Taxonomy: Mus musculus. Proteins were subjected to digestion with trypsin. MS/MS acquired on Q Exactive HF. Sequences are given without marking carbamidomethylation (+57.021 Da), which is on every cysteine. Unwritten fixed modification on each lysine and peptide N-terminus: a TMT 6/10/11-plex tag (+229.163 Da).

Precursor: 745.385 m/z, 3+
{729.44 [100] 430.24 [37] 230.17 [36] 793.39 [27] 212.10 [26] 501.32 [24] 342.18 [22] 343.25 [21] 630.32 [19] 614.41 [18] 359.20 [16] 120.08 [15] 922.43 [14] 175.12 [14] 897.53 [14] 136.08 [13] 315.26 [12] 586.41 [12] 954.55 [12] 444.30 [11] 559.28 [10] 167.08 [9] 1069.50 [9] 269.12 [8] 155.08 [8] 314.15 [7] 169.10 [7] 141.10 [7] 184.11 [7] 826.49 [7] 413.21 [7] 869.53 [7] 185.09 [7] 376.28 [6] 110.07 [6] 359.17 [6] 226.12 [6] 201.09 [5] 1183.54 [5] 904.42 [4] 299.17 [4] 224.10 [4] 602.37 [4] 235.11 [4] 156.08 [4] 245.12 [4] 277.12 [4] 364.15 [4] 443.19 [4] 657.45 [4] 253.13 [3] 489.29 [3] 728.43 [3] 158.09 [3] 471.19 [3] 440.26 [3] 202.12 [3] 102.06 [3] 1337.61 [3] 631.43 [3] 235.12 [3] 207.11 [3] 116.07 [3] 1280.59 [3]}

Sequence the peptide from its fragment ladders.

Precursor m/z 745.385, charge 3+, neutral mass 2233.133 Da.

The y ladder begins at 19.018 (water plus a proton) and is read from the C-terminus:
y1 175.12: +156.10 = R
y3 359.20: +184.08 = possibly P + S
y4 430.24: +71.04 = A
y5 559.28: +129.04 = E
y6 630.32: +71.04 = A
y7 793.39: +163.07 = Y
y8 922.43: +129.04 = E
y9 1069.50: +147.07 = F
y10 1183.54: +114.04 = N
y11 1280.59: +97.05 = P
y12 1337.61: +57.02 = G
Gap between the last y ion and the whole peptide (MH+): 896.53 = a gap that this step does not resolve

Reading from the N-terminal end, the b series starts at a proton (1.007):
b1 343.25: +342.24 = L/I with the terminal +229.16
b2 444.30: +101.05 = T
b3 501.32: +57.02 = G
b4 614.41: +113.09 = L/I
b5 729.44: +115.03 = D
b6 826.49: +97.05 = P
b7 897.53: +71.04 = A
b8 954.55: +57.02 = G

Partial sequence: LTGLDPAGPNFEYAEA{184.08}R. L stands for leucine or isoleucine, which have the same mass.

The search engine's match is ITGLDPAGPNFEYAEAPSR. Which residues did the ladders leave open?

PS accounts for the 184.08 gap (calc. 184.085).
Total: 2233.122 Da calculated, 2233.133 Da from the precursor.

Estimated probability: 0.99
Interpreted peaks:
- y1, 175.12
- y3, 359.20
- y4, 430.24
- y5, 559.28
- y6, 630.32
- y7, 793.39
- y8, 922.43
- y9, 1069.50
- y10, 1183.54
- y11, 1280.59
- y12, 1337.61
- b1, 343.25
- b2, 444.30
- b3, 501.32
- b4, 614.41
- b5, 729.44
- b6, 826.49
- b7, 897.53
- b8, 954.55
- y1-NH3, 158.09
- y2-NH3, 245.12
- y3-NH3, 342.18
- y4-NH3, 413.21
- y4-NH3 2+, 207.11
- y8-H2O, 904.42
- a1, 315.26
- a4, 586.41
- a7, 869.53
- int. PA-CO, 141.10
- int. GP, 155.08
- int. PS-H2O, 167.08
- int. PA, 169.10
- int. PN-CO, 184.11
- int. PS, 185.09
- int. AE, 201.09
- int. PN, 212.10
- int. PAG, 226.12
- int. YA, 235.11
- int. GPN, 269.12
- int. FE, 277.12
- int. PNF, 359.17
- int. EYA, 364.15
- imm(E), 102.06
- imm(F), 120.08
- imm(Y), 136.08
- tag ion, 230.17